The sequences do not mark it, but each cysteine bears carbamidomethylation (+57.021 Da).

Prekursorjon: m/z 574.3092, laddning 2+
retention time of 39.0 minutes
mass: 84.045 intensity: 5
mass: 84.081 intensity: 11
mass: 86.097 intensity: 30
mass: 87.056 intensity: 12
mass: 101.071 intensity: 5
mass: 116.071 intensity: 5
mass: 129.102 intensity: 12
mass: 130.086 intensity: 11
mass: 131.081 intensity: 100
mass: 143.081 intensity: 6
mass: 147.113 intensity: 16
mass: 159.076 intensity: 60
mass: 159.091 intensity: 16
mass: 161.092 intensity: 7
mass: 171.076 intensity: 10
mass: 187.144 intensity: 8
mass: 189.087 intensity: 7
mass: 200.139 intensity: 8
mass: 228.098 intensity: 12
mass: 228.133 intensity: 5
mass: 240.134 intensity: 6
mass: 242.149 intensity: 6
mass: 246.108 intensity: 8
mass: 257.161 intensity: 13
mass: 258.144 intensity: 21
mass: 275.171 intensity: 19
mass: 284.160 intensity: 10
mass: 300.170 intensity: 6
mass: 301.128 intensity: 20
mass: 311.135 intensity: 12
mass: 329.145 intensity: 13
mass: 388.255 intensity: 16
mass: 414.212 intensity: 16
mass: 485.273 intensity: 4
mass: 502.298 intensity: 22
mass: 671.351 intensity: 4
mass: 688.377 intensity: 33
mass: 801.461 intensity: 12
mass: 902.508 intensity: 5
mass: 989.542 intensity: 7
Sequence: SASTLWNIQK (high)
Modified residues: none; Calculated mass: 1146.6033 Da; Matched intensity: 92%; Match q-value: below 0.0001; Source protein: Lactate dehydrogenase C (LDHC, A0AC11EIN3); Location: 319-328; Protein's organism: Ovis aries
Peaks accounted for: [(147.113, "y1"), (275.171, "y2"), (388.255, "y3"), (502.298, "y4"), (688.377, "y5"), (801.461, "y6"), (902.508, "y7"), (989.542, "y8"), (159.076, "b2"), (246.108, "b3"), (129.102, "y1-H2O"), (130.086, "y1-NH3"), (257.161, "y2-H2O"), (258.144, "y2-NH3"), (485.273, "y4-NH3"), (671.351, "y5-NH3"), (228.098, "b3-H2O"), (329.145, "b4-H2O"), (131.081, "a2"), (161.092, "internal ST-CO"), (171.076, "internal ST-H2O"), (189.087, "internal ST"), (200.139, "internal NI-CO"), (228.133, "internal NI"), (242.149, "internal IQ"), (300.170, "internal LW"), (301.128, "internal WN"), (414.212, "internal LWN"), (84.045, "immonium Q-NH3"), (84.081, "immonium K-NH3"), (86.097, "immonium L/I"), (87.056, "immonium N"), (101.071, "immonium Q"), (159.091, "immonium W")]

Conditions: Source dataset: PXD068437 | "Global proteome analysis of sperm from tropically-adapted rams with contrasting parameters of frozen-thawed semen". The biological material was derived from Ovis aries. Sample details: strain: hair sheep. Digest: trypsin. Acquired on Q Exactive Plus.